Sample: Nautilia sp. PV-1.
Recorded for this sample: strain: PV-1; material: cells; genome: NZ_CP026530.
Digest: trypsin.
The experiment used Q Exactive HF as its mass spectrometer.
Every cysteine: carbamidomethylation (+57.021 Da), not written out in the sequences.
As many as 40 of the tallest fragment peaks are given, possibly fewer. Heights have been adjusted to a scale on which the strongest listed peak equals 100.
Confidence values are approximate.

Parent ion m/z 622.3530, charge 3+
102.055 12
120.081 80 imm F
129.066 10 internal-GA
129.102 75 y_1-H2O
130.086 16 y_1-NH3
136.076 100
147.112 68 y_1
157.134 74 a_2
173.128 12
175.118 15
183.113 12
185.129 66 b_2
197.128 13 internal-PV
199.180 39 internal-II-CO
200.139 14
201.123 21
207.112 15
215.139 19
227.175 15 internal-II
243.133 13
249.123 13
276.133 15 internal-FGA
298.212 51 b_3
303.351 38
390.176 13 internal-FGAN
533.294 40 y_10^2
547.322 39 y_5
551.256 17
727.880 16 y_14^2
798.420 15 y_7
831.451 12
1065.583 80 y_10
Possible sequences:
1. AIIIFGANPAVNHPVGFK (prob. 90%)
Modifications: none
Elemental formula: C89H137N23O21
Monoisotopic mass: 1864.0359 Da
Matched intensity: 70%
Residues whose order the peaks leave open: A1-I2, F5-N8, P9-V11, N12-H13, P14-F17